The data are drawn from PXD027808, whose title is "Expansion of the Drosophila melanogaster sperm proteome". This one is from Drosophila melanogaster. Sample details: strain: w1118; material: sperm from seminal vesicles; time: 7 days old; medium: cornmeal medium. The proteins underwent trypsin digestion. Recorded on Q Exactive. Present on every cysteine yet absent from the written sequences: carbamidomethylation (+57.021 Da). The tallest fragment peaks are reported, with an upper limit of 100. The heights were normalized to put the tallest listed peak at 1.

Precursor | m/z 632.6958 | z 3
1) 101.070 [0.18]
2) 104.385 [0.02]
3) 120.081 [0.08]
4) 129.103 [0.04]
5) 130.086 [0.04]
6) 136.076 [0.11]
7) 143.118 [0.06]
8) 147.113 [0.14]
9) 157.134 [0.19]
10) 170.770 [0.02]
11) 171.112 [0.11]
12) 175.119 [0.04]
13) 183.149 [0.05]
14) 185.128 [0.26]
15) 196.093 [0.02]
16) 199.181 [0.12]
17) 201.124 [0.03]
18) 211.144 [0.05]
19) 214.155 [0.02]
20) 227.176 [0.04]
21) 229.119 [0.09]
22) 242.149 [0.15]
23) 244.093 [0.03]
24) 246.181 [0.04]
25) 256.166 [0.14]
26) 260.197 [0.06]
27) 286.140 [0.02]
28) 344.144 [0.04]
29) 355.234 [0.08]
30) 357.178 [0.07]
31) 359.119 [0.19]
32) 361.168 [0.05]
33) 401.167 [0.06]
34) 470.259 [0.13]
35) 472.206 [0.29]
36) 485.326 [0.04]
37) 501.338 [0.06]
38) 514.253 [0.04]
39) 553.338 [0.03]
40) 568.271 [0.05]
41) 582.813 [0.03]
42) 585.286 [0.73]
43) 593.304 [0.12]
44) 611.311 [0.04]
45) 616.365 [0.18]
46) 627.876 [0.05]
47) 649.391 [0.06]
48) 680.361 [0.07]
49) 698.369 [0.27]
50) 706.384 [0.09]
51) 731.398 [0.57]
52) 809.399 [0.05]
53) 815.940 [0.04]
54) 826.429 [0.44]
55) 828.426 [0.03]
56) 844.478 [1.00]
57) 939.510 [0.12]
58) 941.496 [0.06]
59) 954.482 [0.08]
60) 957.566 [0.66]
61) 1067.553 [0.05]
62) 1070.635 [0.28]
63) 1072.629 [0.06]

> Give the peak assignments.
147.113 = y1, 260.197 = y2, 501.338 = y4, 616.365 = y5, 731.398 = y6, 844.478 = y7, 957.566 = y8, 1070.635 = y9, 185.128 = b2, 256.166 = b3, 355.234 = b4, 470.259 = b5, 585.286 = b6, 698.369 = b7, 826.429 = b8, 939.510 = b9, 129.103 = y1-H2O, 130.086 = y1-NH3, 680.361 = b7-H2O, 809.399 = b8-NH3, 157.134 = a2, 143.118 = internal AV-CO, 171.112 = internal AV, 199.181 = internal IL-CO, 201.124 = internal DI-CO, 214.155 = internal IQ-CO, 227.176 = internal IL, 229.119 = internal DI, 242.149 = internal IQ, 244.093 = internal DQ, 286.140 = internal AVD, 344.144 = internal DDI, 357.178 = internal DIQ, 359.119 = internal DDQ, 401.167 = internal AVDD, 472.206 = internal DDIQ, 101.070 = Imm-Q

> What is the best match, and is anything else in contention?
- LAAVDDIQILLDDQIIK (prob. 0.99)

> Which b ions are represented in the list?
b2, b3, b4, b5, b6, b7, b8 and b9.